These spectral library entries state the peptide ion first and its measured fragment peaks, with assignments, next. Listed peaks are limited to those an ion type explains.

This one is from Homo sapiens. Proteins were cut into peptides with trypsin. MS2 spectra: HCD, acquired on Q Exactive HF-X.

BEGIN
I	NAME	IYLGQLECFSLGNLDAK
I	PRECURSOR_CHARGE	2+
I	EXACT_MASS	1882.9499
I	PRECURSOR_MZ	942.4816
mz|INTENSITY|Annotation
130.087|79|y1-NH3+
136.076|788|imm(Y)
147.113|148|y1+
171.113|91|int. LG
186.088|185|int. GQ
201.123|84|y2-NH3+
218.151|199|y2+
225.123|57|int. LE-H2O
243.134|73|int. LE
249.160|852|a2+
277.155|999|b2+
299.171|393|int. LGQ
333.178|139|y3+
334.176|86|int. YLG
390.237|118|b3+
412.257|68|int. LGQL
446.262|84|y4+
462.233|147|int. YLGQ
558.294|52|b5-NH3+
560.303|83|y5+
575.322|156|b5+
600.304|53|y6-NH3+
617.324|285|y6+
730.417|145|y7+
817.445|213|b7+
933.466|72|precursor-H2O++
964.512|174|y9+
1067.524|319|b9+
1196.562|442|y11+
1309.644|329|y12+
1437.701|68|y13+
1494.723|274|y14+
1607.801|79|y15+
1608.797|105|y15+ iso1
END
Match probability: 99%